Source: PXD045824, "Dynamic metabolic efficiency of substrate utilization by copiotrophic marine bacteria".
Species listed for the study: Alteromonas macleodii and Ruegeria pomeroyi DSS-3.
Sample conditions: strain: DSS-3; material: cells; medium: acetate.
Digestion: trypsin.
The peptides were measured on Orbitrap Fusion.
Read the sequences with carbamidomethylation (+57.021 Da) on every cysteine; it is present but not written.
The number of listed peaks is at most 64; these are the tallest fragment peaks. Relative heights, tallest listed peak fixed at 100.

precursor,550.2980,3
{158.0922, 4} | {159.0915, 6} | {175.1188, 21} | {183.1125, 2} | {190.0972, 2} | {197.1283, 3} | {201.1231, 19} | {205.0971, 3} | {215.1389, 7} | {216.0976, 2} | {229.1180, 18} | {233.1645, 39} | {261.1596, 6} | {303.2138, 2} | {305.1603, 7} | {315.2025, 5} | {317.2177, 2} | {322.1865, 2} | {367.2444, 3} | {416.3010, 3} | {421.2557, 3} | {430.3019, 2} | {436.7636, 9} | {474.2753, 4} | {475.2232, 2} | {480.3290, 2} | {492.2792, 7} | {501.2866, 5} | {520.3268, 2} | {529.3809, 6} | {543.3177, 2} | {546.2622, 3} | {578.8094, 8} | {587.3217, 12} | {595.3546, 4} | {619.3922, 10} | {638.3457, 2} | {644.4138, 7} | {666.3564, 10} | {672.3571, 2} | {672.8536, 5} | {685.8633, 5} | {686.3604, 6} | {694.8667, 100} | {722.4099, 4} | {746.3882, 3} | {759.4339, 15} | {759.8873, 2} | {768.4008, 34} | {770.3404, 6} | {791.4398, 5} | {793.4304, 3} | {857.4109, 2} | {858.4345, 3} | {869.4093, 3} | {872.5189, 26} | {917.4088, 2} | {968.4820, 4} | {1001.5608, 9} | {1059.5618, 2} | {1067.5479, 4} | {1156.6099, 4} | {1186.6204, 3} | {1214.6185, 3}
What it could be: {"LFGGTPERGDVVVFR": "99%"}
Modifications: none | Formula: C75H117N21O21 | Calculated monoisotopic mass: 1647.8733 Da | Matched intensity: 57% | Bond coverage: 11 of 14 | Protein match: Signal peptidase I (lepB, Q5LNK4) | Observed mass: 1647.872 Da
Identified fragments:
ion	m/z
y13^2	694.8667
a2	233.1645
y14^2	768.4008
y1	175.1188
y10^2	587.3217
y5	619.3922
y12^2	666.3564
y10-NH3^2	578.8094
y2-NH3	305.1603
b2	261.1596
y13-NH3^2	686.3604
y7	791.4398
y13-H2O^2	685.8633
y8^2	474.2753
y10-NH3	1156.6099
y1-NH3	158.0922
int FG	205.0971
y3	421.2557
y2	322.1865
y4	520.3268
y9-NH3	1059.5618
y14-NH3^2	759.8873
int GGT	216.0976
Likely interfering peptide: VELDDLLKR, 2+, precursor 550.82. Ions: b2 229.1180, y2 303.2138, y3 416.3010, y4 529.3809, y6 759.4339, y7 872.5189, y8 1001.5608